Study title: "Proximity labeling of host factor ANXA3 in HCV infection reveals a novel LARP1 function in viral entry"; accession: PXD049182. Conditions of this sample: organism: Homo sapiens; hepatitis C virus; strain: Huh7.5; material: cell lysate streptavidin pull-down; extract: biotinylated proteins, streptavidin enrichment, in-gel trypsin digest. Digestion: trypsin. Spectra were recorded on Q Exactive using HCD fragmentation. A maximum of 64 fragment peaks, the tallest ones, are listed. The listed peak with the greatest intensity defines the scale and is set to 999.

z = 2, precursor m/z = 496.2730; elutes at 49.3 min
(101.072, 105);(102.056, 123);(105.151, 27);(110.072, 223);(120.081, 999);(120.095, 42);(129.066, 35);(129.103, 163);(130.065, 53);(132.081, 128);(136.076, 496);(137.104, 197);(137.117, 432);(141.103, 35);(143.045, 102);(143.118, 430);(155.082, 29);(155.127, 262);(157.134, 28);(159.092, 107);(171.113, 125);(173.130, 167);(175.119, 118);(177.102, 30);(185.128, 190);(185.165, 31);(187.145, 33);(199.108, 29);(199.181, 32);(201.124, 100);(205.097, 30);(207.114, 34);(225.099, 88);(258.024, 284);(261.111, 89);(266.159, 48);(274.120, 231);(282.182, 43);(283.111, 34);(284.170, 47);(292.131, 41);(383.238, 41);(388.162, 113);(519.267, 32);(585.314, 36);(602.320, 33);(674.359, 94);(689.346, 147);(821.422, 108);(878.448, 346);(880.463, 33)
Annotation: 102.056 (imm(E)); 120.081 (imm(F)); 137.117 (y1-H2O); 143.118 (a2); 155.127 (y1); 171.113 (b2); 266.159 (y2-H2O); 274.120 (int(FGS-H2O)); 284.170 (y2); 292.131 (int(FGS)); 383.238 (y3); 674.359 (y6); 821.422 (y7); 878.448 (y8)
Best candidate: IGFGSFVEK(+8.01)
Estimated probability: 80%
Competing matches: LGFGSFVEK(+8.01) 20%
Measured neutral mass: 990.531 Da